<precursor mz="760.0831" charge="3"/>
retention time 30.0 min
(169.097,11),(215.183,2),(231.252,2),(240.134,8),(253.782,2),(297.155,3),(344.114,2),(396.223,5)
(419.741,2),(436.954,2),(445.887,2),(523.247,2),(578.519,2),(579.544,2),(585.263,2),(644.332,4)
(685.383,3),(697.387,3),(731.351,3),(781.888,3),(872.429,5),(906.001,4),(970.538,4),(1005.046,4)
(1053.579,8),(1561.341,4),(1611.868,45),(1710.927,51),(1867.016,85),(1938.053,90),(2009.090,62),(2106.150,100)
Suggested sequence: TAPAAGVVPSRVKATPMPSRPST (confidence 90%)
Modified residues: none | Theoretical neutral mass: 2277.2263 Da | Error: +0.5 ppm | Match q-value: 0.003 | Protein's organism: Homo sapiens
Ion assignments: y6 644.332, y8 872.429, y15 1611.868, y16 1710.927, y18 1867.016, y19 1938.053, y20 2009.090, y20++ 1005.046, y21 2106.150, y21++ 1053.579, AP internal 169.097, APA internal 240.134, PAAG internal 297.155, PAAGV internal 396.223

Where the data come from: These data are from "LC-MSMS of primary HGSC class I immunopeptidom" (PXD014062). Sample source (organism): Homo sapiens. The sample: material: ovarian tumor tissue; clinical group: high-grade serous ovarian carcinoma; extract: MHC class I immunoprecipitated peptides (W6/32). The peptides were measured without protease digestion. What were the spectra measured on? Q Exactive HF.